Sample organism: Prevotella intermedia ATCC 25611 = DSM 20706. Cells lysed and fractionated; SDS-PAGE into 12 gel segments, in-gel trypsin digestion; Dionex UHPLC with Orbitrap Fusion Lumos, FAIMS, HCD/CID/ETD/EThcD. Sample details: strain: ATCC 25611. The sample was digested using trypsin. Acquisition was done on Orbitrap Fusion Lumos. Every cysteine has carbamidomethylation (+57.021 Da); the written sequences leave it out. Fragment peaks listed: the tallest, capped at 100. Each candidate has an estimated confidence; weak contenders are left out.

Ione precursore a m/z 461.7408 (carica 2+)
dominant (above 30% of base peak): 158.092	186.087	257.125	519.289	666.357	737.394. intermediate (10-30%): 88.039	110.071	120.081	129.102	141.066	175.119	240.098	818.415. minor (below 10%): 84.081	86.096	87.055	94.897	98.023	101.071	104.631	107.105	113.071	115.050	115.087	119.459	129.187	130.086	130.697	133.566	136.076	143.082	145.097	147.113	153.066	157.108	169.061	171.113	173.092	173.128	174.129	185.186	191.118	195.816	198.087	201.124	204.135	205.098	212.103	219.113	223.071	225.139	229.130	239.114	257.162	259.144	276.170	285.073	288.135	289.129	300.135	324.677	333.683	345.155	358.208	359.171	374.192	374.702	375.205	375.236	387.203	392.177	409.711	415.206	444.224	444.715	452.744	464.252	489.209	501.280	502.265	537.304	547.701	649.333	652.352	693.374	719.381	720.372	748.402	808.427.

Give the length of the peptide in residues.
It contains 9 residues.

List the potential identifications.
NAAFGSTVR
Probability correct: 0.99

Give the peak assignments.
87.055 is a1+, 115.087 is AA-CO internal, 120.081 is immonium F, 143.082 is AA internal, 157.108 is y1-H2O+, 158.092 is a2+, 169.061 is b2-NH3+, 173.128 is TV-CO internal, 175.119 is y1+, 186.087 is b2+, 191.118 is AF-CO internal, 201.124 is TV internal, 205.098 is FG internal, 219.113 is AF internal, 229.130 is a3+, 239.114 is b3-H2O+, 240.098 is b3-NH3+, 257.125 is b3+, 257.162 is y2-NH3+, 324.677 is y6-H2O++, 333.683 is y6++, 358.208 is y3-NH3+, 375.236 is y3+, 501.280 is y5-H2O+, 502.265 is y5-NH3+, 519.289 is y5+, 649.333 is y6-NH3+, 666.357 is y6+, 719.381 is y7-H2O+, 720.372 is y7-NH3+, 737.394 is y7+, 808.427 is y8+

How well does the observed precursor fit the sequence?
Using the theoretical m/z of 461.7407, one obtains an error of +0.2 ppm.

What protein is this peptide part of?
Signal peptide peptidase SppA (sppA, A0AAJ3RRQ2), residues 440 to 448; it is shared, with other genes numbering 2.

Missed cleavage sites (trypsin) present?
It has none.